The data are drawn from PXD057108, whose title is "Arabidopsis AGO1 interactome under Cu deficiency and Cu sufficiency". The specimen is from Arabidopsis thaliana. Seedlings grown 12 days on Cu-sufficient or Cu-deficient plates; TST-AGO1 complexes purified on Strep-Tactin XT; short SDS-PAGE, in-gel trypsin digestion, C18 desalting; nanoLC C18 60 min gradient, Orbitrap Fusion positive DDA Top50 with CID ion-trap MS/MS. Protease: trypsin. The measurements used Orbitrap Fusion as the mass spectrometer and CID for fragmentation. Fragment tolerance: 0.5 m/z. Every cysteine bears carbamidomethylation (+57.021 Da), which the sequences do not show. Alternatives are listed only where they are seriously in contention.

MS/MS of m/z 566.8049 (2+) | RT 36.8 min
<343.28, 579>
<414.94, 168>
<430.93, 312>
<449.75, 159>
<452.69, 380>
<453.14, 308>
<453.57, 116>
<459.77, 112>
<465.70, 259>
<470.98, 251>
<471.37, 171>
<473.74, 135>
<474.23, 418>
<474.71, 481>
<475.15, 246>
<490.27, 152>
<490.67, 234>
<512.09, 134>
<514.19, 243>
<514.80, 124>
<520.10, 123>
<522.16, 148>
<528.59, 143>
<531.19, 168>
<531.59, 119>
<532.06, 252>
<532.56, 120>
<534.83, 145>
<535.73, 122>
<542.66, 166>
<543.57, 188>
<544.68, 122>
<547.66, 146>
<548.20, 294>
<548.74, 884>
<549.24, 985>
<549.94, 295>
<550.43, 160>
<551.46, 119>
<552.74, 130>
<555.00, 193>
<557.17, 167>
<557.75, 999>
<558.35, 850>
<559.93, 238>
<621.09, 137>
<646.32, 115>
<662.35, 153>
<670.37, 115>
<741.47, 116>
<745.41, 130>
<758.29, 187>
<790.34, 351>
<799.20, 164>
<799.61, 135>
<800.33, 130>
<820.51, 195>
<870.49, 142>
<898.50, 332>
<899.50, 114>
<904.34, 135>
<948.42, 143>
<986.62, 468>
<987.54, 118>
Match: FSVEQAQPVK [very high]
Modified residues: none; Elemental formula: C51H81N13O16; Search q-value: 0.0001; Measured neutral mass: 1131.595 Da; Residues the ladder does not order: F1-S2, V3-E4, Q5-A6, P8-V9
Ions assigned: 343.28 is y3, 449.75 is y8(2+), 471.37 is y4, 557.75 is prec-H2O(2+), 662.35 is b6, 670.37 is y6, 790.34 is b7, 898.50 is y8, 899.50 is y8 M+1, 986.62 is b9, 987.54 is b9 M+1